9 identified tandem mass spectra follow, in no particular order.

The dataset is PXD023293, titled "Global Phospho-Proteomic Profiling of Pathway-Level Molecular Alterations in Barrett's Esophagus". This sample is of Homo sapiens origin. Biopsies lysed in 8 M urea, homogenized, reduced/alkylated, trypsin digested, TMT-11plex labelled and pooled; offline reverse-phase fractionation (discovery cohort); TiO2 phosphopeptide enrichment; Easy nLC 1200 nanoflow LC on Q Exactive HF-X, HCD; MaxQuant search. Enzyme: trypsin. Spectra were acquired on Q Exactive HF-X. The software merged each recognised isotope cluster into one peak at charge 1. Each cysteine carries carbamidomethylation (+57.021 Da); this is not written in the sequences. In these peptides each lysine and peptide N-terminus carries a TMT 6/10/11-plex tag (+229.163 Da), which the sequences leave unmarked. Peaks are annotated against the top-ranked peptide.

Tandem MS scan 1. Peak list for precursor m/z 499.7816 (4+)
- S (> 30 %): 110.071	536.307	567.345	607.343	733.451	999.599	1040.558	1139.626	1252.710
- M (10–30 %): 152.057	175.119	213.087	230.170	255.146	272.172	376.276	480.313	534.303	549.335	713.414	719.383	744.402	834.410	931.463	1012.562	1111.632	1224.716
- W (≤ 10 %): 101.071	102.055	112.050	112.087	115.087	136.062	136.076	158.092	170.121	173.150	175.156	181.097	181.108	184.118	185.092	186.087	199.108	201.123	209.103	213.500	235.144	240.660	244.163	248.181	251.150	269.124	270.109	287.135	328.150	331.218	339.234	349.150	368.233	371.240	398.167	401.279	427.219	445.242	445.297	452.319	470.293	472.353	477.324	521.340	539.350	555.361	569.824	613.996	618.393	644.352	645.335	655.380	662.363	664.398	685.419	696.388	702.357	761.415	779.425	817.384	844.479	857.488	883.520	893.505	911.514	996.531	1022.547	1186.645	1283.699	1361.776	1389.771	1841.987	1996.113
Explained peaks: y_1 +K at 376.276, y_2 +C at 536.307, y_3 +A at 607.343, y_4 +H at 744.402, y_5 +L at 857.488, y_8 +TEV at 1186.645, y_9 +P at 1283.699, b_1 +T at 331.218, b_2(2+) +R at 244.163, b_4 +PE at 713.414, b_6 +PT at 911.514, b_7 +E at 1040.558, b_8 +V at 1139.626, b_9 +L at 1252.710, b_10 +H at 1389.771, b_2-NH3 at 470.293, b_3-NH3 at 567.345, b_4-NH3 at 696.388, b_6-H2O at 893.505, b_7-H2O at 1022.547, a_4 at 685.419, a_6 at 883.520, a_7 at 1012.562, a_8 at 1111.632, a_9 at 1224.716, a_10 at 1361.776, p at 1996.113, int(PT-H2O) at 181.097, int(HA-CO) at 181.108, int(PT) at 199.108, int(HA) at 209.103, int(LH) at 251.150, int(EPT) at 328.150, int(PTEV) at 427.219, imm E at 102.055, imm H at 110.071, imm R-NH3 at 112.087, intact tag at 230.170
Hits:
1) TRPEPTEVLHACK: 99%
Theoretical neutral mass: 1995.0977 Da | Share of listed intensity explained: 62% | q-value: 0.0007 | Organism: Homo sapiens

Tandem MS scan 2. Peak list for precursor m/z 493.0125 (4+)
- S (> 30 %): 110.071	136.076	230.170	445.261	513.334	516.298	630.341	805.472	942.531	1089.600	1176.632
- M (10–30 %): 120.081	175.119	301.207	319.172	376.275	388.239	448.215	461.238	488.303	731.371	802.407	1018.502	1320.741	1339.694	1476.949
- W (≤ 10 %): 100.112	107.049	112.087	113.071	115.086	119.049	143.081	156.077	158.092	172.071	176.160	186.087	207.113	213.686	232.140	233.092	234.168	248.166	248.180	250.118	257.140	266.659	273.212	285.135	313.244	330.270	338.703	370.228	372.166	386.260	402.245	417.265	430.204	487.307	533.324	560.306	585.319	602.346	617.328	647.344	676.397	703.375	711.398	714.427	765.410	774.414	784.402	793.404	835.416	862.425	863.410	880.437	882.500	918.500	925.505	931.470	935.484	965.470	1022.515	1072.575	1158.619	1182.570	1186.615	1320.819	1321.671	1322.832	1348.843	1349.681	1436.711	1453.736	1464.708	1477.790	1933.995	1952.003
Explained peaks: y_1 +R at 175.119, y_2 +G at 232.140, y_3 +S at 319.172, y_4 +E at 448.215, y_5 +K at 805.472, y_6 +H at 942.531, y_7 +F at 1089.600, y_8 +S at 1176.632, y_9 +Y at 1339.694, y_10 +N at 1453.736, b_1 +A at 301.207, b_2 +S at 388.239, b_3 +G at 445.261, b_4 +A at 516.298, b_5 +N at 630.341, b_6 +Y at 793.404, b_7 +S at 880.437, y_1-NH3 at 158.092, y_4-H2O at 430.204, y_6-NH3 at 925.505, y_7-NH3 at 1072.575, y_8-H2O at 1158.619, y_10-NH3 at 1436.711, b_2-H2O at 370.228, b_7-H2O at 862.425, b_7-NH3 at 863.410, a_1 at 273.212, a_3 at 417.265, a_4 at 488.303, a_5 at 602.346, a_6 at 765.410, int(AN) at 186.087, int(FH-CO) at 257.140, int(FH) at 285.135, int(SFH) at 372.166, int(KE) at 487.307, int(HKES) at 711.398, imm H at 110.071, imm R-NH3 at 112.087, imm F at 120.081, imm Y at 136.076, intact tag at 230.170
Hits:
1) ASGANYSFHKESGR: 99%
Theoretical neutral mass: 1968.0219 Da | Share of listed intensity explained: 69% | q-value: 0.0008 | Organism: Homo sapiens

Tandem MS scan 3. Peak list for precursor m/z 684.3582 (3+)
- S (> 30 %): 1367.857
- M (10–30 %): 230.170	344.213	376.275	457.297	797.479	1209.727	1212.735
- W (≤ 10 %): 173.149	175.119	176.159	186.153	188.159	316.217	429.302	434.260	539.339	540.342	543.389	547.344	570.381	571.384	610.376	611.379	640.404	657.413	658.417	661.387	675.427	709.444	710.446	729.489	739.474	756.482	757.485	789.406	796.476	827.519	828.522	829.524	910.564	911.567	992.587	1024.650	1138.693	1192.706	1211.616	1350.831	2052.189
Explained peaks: y_1 +R at 175.119, y_7 at 789.406, b_2 +GF at 434.260, b_3 +L at 547.344, b_4 +N at 661.387, intact tag at 230.170
Hits:
1) GFLNQESSGIPSSLETR: 90%
Theoretical neutral mass: 2050.0534 Da | Share of listed intensity explained: 8% | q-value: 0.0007 | Organism: Homo sapiens

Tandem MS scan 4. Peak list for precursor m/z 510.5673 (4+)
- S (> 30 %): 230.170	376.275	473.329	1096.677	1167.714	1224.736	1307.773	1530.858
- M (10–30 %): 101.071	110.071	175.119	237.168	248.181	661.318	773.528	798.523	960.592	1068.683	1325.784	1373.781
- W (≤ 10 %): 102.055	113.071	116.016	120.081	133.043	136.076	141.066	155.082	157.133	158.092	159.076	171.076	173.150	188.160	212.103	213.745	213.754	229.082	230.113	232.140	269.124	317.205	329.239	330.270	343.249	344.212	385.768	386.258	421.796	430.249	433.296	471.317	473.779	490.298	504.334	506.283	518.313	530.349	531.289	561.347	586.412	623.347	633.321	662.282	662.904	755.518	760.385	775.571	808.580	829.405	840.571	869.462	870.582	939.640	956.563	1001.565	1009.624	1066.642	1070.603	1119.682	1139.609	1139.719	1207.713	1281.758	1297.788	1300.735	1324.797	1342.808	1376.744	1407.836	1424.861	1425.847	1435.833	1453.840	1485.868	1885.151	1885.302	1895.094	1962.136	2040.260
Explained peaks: y_1 +K at 376.275, y_2 +P at 473.329, y_2(2+) at 237.168, y_3 +L at 586.412, b_1 +V at 329.239, b_3 +KS at 773.528, b_4 +P at 870.582, b_6 +PE at 1096.677, b_7 +A at 1167.714, b_8 +G at 1224.736, b_9 +T at 1325.784, b_10 +Q at 1453.840, b_3-H2O at 755.518, b_8-NH3 at 1207.713, b_9-H2O at 1307.773, b_10-H2O at 1435.833, a_6 at 1068.683, a_7 at 1139.719, a_9 at 1297.788, a_10 at 1425.847, int(GT-H2O) at 141.066, int(GT) at 159.076, int(TQ-H2O) at 212.103, int(TQ) at 230.113, imm Q at 101.071, imm E at 102.055, intact tag at 230.170
Hits:
1) VKSPPEAGTQLPK: 99%
Theoretical neutral mass: 2038.2395 Da | Share of listed intensity explained: 57% | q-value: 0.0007 | Organism: Homo sapiens

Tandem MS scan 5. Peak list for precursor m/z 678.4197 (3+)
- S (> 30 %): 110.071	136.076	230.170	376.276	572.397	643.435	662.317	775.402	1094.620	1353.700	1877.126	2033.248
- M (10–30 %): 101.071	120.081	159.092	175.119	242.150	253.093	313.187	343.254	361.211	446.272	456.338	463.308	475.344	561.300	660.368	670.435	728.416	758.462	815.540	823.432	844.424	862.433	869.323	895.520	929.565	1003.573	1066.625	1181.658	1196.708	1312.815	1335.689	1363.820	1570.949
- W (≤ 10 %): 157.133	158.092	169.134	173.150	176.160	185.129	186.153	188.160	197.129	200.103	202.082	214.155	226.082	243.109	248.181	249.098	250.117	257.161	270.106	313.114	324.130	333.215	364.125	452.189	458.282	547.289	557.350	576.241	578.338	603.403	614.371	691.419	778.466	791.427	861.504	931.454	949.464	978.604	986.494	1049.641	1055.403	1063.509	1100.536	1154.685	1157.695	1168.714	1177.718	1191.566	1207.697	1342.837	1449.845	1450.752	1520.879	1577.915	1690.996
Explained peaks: y_1 +K at 376.276, y_2 +S at 463.308, y_3 +D at 578.338, y_4 +L at 691.419, y_6 +KE at 1177.718, y_8 +SV at 1363.820, y_10 +VD at 1577.915, y_11 +I at 1690.996, b_1 +L at 343.254, b_2 +I at 456.338, b_4 +VD at 670.435, b_8 at 1342.837, b_10 +LD at 1570.949, p at 2033.248, intact tag at 230.170
Hits:
1) LIVDSVKELDSK: 90%
Theoretical neutral mass: 2032.2388 Da | Share of listed intensity explained: 23% | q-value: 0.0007 | Organism: Homo sapiens

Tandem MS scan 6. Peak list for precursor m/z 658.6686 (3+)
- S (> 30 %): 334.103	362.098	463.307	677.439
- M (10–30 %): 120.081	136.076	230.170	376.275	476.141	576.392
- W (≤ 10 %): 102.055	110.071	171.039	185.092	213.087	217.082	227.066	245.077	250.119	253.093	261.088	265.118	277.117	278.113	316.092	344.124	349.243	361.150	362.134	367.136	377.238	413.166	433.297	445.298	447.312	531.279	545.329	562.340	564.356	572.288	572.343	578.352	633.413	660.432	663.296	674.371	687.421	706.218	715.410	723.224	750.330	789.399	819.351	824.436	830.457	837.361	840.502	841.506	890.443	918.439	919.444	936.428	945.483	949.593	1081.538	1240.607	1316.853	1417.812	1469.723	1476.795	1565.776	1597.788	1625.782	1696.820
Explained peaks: y_1 +K at 376.275, y_2 +G at 433.297, y_3 +E at 562.340, y_5 +DF at 824.436, b_4 at 663.296, b_5 +S at 750.330, b_6 +S at 837.361, b_7 +V at 936.428, b_6-H2O at 819.351, imm E at 102.055, imm F at 120.081, intact tag at 230.170
Hits:
1) ESCGSSVLTDFEGK: 90%
Theoretical neutral mass: 1972.9818 Da | Share of listed intensity explained: 18% | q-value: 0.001 | Organism: Homo sapiens

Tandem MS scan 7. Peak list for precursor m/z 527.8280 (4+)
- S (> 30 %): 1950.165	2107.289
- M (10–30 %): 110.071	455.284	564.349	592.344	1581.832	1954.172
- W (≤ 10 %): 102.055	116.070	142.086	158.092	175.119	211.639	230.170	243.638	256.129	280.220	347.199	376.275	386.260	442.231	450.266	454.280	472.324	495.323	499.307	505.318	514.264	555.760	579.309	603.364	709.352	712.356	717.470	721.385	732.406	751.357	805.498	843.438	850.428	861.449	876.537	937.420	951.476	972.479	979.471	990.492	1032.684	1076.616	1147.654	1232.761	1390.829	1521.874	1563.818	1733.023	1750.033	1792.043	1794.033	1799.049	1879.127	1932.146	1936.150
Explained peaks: y_1 +K at 376.275, y_2 +E at 505.318, y_5 +AVK at 1032.684, y_7 +AE at 1232.761, y_9 +SA at 1390.829, y_10 +M at 1521.874, b_3 +KMS at 805.498, b_4 +A at 876.537, b_6 +AE at 1076.616, b_7 +A at 1147.654, b_10 +VKE at 1733.023, y_4-H2O(2+) at 472.324, imm E at 102.055, intact tag at 230.170
Hits:
1) KMSAAEAVKEK: 90%
Theoretical neutral mass: 2107.2846 Da | Share of listed intensity explained: 8% | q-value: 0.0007 | Organism: Homo sapiens

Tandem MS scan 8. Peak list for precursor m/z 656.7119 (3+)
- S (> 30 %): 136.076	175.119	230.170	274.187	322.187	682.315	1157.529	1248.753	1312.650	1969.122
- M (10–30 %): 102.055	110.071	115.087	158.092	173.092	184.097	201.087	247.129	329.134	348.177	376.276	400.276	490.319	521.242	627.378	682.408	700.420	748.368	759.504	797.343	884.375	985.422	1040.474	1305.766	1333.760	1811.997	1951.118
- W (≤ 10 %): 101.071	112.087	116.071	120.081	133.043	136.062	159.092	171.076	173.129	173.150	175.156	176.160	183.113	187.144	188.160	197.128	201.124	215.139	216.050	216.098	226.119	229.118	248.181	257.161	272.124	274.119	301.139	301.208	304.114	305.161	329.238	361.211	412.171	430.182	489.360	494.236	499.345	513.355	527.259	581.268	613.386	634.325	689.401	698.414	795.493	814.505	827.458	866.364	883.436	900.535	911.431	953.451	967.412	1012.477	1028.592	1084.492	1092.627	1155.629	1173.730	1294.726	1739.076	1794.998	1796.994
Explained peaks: y_1 +K at 376.276, y_2 +N at 490.319, y_3 +H at 627.378, y_4 +A at 698.414, y_5 +E at 827.458, y_8 +SQL at 1155.629, b_1 +V at 329.238, b_2 +A at 400.276, b_3 +V at 499.345, b_4 +N at 613.386, b_5 +S at 700.420, b_7 +LS at 900.535, b_8 +Q at 1028.592, b_5-H2O at 682.408, b_6-H2O at 795.493, imm Q at 101.071, imm E at 102.055, imm H at 110.071, intact tag at 230.170
Hits:
1) VAVNSLSQLEAHNK: 90%
Theoretical neutral mass: 1967.1206 Da | Share of listed intensity explained: 20% | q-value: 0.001 | Organism: Homo sapiens

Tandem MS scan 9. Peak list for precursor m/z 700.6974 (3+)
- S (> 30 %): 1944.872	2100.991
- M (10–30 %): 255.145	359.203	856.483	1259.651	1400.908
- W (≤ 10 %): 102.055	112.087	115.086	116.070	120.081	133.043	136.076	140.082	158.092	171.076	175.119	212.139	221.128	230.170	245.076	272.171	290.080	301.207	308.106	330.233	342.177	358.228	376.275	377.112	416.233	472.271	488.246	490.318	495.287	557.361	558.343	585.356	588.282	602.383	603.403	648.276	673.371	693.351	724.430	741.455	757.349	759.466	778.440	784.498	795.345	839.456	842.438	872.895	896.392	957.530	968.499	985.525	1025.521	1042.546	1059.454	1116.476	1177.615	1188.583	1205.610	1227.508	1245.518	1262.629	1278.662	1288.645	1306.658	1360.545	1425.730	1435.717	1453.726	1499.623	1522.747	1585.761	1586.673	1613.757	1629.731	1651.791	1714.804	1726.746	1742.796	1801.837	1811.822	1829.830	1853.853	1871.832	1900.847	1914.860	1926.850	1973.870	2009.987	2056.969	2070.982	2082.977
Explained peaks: y_1 +K at 376.275, y_2 +N at 490.318, y_3 +L at 603.403, y_6(2+) +ENP at 472.271, b_1 +Q at 358.228, b_2 +H at 495.287, b_4 +M(ox)D at 757.349, b_4-CH4SO at 693.351, a_1 at 330.233, imm E at 102.055, intact tag at 230.170
Hits:
1) QHM(ox)DITGEENPLNK: 90%
Theoretical neutral mass: 2099.0723 Da | Share of listed intensity explained: 7% | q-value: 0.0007 | Organism: Homo sapiens